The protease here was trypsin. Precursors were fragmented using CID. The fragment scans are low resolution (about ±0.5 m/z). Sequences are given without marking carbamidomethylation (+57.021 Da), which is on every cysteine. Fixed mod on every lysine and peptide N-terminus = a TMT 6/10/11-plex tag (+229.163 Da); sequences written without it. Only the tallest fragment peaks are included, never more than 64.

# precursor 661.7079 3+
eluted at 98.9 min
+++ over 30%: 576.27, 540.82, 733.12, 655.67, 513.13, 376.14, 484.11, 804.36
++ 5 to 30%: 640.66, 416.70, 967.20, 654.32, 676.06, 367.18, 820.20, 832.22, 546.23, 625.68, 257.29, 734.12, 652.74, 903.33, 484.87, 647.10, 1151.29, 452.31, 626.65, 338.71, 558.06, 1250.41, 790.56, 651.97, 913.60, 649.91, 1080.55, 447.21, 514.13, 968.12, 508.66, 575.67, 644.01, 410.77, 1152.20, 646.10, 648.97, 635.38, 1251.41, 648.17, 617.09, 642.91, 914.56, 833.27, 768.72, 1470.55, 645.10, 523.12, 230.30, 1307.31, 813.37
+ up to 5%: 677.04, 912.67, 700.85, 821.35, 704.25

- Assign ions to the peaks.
  376.14 -> y1, 513.13 -> y2, 676.06 -> y3, 338.71 -> y3++, 733.12 -> y4, 367.18 -> y4++, 832.22 -> y5, 416.70 -> y5++, 903.33 -> y6, 452.31 -> y6++, 508.66 -> y7++, 704.25 -> y10++, 820.20 -> b6, 410.77 -> b6++, 967.20 -> b7, 484.11 -> b7++, 1080.55 -> b8, 540.82 -> b8++, 1151.29 -> b9, 1250.41 -> b10, 625.68 -> b10++, 1307.31 -> b11, 654.32 -> b11++, 1470.55 -> b12, 804.36 -> b13++, 558.06 -> b4-H2O, 576.27 -> b9++ or b4, 514.13 -> y2 13C, 677.04 -> y3 13C, 734.12 -> y4 13C, 821.35 -> b6 13C, 833.27 -> y5 13C, 968.12 -> b7 13C, 1152.20 -> b9 13C, 1251.41 -> b10 13C

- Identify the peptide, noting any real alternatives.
  TSASPFFLAVGYHK
Confidence in the match: 0.99

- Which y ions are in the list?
  y1, y2, y3, y4, y5, y6, y7 and y10.

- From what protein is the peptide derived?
  Iduronate 2-sulfatase (Ids, Q08890), residues 216 to 229.

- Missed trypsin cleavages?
  No, none.

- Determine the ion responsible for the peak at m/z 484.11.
  m/z 484.11, ion b7++, the first 7 residues (TSASPFF), charge 2+.